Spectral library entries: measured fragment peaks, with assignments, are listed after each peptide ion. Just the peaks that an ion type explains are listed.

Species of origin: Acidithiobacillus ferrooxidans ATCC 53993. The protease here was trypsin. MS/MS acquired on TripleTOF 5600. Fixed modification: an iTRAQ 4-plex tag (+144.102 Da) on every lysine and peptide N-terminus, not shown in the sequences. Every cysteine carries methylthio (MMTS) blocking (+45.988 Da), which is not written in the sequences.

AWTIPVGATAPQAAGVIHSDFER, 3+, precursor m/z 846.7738
110.072, 17 immonium H
175.119, 10 y_1
216.144, 15 b_1
226.118, 28 y_3^2
297.157, 23 int APQ
325.185, 10 int PVGA
402.225, 22 b_2
451.238, 34 y_3
485.262, 100 b_3-H2O
503.280, 59 b_3
598.341, 56 b_4-H2O
616.353, 81 b_4
653.289, 31 y_5
705.346, 10 y_13-NH3^2
790.340, 42 y_6
812.470, 25 b_6
869.510, 20 b_7
886.410, 11 y_7-NH3
903.430, 35 y_7
1002.503, 17 y_8
1023.579, 9 b_9-H2O
1059.520, 59 y_9
1130.566, 59 y_10
1201.583, 49 y_11
1329.638, 28 y_12
1391.730, 11 b_13-NH3
1408.710, 16 y_13-H2O
1426.709, 93 y_13
1497.752, 15 y_14
1598.808, 14 y_15
Est. probability: 0.99